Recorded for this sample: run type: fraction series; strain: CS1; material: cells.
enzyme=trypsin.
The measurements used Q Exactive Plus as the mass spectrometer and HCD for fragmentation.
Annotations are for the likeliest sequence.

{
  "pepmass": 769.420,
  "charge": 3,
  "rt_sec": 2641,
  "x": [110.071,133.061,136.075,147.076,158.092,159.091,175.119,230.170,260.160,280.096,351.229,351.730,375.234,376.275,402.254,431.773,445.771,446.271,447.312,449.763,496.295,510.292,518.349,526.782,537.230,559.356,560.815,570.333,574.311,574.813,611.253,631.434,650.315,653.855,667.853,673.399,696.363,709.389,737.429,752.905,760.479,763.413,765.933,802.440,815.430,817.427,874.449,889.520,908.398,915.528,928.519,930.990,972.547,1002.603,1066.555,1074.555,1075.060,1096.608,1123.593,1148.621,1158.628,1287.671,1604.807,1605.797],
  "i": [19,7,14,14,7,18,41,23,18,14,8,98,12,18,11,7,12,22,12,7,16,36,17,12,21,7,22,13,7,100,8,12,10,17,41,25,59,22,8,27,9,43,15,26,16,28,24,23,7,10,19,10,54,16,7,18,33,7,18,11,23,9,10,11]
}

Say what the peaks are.
175.12 [y1 +R], 375.23 [y3 +SL], 446.27 [y4 +A], 559.36 [y5 +L], 673.40 [y6 +N], 802.44 [y7 +E], 915.53 [y8 +L], 972.55 [y9 +G], 1158.63 [y10 +W], 1287.67 [y11 +E], 351.73 [b2(2+) +(tmt)-K(tmt)D], 402.25 [b3(2+) +T], 445.77 [b4(2+) +S], 510.29 [b5(2+) +E], 1148.62 [b6 +E], 574.81 [b6(2+)], 667.85 [b7(2+) +W], 696.36 [b8(2+) +G], 752.91 [b9(2+) +L], 817.43 [b10(2+) +E], 874.45 [b11(2+) +N], 930.99 [b12(2+) +L], 158.09 [y1-17], 763.41 [prec-18(3+)], 159.09 [immonium W], 230.17 [intact tag]

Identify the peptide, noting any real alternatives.
(tmt)-K(tmt)DTSEEWGLENLASLR
Posterior probability: 0.99
Alternatives: n/a

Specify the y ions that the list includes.
y1, y3, y4, y5, y6, y7, y8, y9, y10 and y11.

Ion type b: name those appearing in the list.
b2, b3, b4, b5, b6, b7, b8, b9, b10, b11 and b12.

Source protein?
Thiamine-phosphate synthase (thiE, A0ABX6NDD4), residues 149 to 164.